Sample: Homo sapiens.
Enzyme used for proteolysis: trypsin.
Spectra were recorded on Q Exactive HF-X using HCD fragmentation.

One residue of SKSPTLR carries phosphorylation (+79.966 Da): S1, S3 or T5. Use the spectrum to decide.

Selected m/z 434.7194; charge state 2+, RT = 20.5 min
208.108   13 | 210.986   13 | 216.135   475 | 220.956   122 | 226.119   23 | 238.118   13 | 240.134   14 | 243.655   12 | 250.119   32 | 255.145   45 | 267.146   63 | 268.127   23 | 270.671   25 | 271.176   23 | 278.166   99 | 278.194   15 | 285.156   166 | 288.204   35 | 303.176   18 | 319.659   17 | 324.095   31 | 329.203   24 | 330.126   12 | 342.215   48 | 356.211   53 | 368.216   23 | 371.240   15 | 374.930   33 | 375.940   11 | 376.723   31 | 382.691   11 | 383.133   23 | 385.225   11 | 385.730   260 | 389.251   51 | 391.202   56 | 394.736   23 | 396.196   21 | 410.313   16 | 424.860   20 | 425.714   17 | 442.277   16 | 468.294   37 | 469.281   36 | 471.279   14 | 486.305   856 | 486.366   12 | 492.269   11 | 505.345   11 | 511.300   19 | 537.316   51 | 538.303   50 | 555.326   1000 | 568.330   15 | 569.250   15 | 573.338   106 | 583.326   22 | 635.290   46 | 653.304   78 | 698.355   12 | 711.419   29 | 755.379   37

On the basis of b2 at 216.135, y6++ at 391.202 and y5 at 653.304, the site that fits is S3, not S1. The signal assigned to b3 at 383.133, y3 at 389.251 and y4 at 486.305 is compatible with S3 and not with T5. The site is S3: SKS[Phospho]PTLR.

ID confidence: 95%
Explained peaks:
b2	216.135
y4++	243.655
y2-NH3	271.176
y5-H3PO4++	278.166
b3-H3PO4	285.156
y2	288.204
y6-H3PO4++	342.215
y3-H2O	371.240
y6-NH3++	382.691
b3	383.133
parent-H3PO4++	385.730
y3	389.251
y6++	391.202
parent-H2O++	425.714
y4-H2O	468.294
y4-NH3	469.281
y4	486.305
y5-H3PO4	555.326
y5-H2O	635.290
y5	653.304